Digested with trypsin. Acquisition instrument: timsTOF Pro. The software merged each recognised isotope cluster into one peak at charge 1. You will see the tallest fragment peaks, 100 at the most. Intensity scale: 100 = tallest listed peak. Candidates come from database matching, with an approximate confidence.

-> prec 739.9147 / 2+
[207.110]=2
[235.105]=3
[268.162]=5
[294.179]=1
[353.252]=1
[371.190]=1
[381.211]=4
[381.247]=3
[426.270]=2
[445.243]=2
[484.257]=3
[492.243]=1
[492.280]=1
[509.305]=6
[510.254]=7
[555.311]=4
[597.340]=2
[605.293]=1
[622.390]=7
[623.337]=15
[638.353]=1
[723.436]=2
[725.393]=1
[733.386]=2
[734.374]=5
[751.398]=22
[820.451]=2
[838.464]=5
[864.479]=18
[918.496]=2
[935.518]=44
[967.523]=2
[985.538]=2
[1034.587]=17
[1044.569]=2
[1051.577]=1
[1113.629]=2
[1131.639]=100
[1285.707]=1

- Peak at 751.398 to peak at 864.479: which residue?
  The interval measures 113.081 and matches leucine or isoleucine (L/I), residue mass 113.084.

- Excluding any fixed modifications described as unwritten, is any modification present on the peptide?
  No.

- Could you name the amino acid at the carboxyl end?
  Residue: lysine (K).

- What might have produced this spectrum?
  FSIPVALQLESFK - confident, 99%

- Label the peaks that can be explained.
  y2 at 294.179; y3 at 381.211; y4 at 510.254; y5 at 623.337; y6 at 751.398; y7 at 864.479; y8 at 935.518; y9 at 1034.587; y10 at 1131.639; b2 at 235.105; b4 at 445.243; y4-18 at 492.243; y6-18 at 733.386; y6-17 at 734.374; y8-17 at 918.496; y10-18 at 1113.629; b6-18 at 597.340; a2 at 207.110; int PVA at 268.162; int QLE at 371.190; int IPVA at 381.247; int ALQL at 426.270; int PVALQ at 509.305; int PVALQL at 622.390

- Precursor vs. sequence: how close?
  The m/z should be 739.9163 in theory, so the error is -2.2 ppm.

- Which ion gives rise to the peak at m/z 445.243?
  Ion b4 is the peak at m/z 445.243: the first 4 residues (FSIP), charge 1+.

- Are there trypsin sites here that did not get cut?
  Missed sites: 0.